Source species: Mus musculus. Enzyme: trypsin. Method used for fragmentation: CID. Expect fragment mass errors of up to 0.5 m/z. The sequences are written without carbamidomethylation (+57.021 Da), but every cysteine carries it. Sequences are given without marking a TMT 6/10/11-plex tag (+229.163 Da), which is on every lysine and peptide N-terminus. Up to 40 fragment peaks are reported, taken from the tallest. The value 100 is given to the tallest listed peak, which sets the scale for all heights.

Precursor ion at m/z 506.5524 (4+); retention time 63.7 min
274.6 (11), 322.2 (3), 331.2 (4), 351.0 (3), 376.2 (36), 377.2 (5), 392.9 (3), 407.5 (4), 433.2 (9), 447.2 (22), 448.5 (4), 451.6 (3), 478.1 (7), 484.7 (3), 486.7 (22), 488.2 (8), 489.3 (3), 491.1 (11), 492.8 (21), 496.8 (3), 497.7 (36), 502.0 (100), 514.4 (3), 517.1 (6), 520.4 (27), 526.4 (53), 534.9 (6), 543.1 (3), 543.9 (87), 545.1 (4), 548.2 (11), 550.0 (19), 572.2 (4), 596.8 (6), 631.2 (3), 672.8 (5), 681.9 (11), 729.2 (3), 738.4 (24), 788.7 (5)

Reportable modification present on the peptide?
No reportable modification.

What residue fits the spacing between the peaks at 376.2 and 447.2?
A residue mass of 71.0, that of alanine (A), matches the observed gap of 71.0.

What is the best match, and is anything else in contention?
#1 FHWIHTPLTLTAK (99%)

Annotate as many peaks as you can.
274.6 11 y3^2
322.2 3 unknown
331.2 4 unknown
351.0 3 unknown
376.2 36 y1
377.2 5 unknown
392.9 3 unknown
407.5 4 unknown
433.2 9 unknown
447.2 22 y2
448.5 4 unknown
451.6 3 unknown
478.1 7 unknown
484.7 3 unknown
486.7 22 y7^2
488.2 8 unknown
489.3 3 unknown
491.1 11 unknown
492.8 21 b10^3
496.8 3 unknown
497.7 36 unknown
502.0 100 p-H2O^4
514.4 3 b2
517.1 6 unknown
520.4 27 unknown
526.4 53 b6^2
534.9 6 unknown
543.1 3 unknown
543.9 87 unknown
545.1 4 unknown
548.2 11 y3
550.0 19 y12^3 or b12^3
572.2 4 unknown
596.8 6 unknown
631.2 3 unknown
672.8 5 unknown
681.9 11 b9^2
729.2 3 unknown
738.4 24 b10^2
788.7 5 unknown

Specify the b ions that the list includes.
b2, b6, b9 and b10.

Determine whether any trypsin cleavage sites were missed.
No.

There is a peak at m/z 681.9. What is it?
The peak at m/z 681.9 comes from b9^2, that is, the first 9 residues (FHWIHTPLT), charge 2+.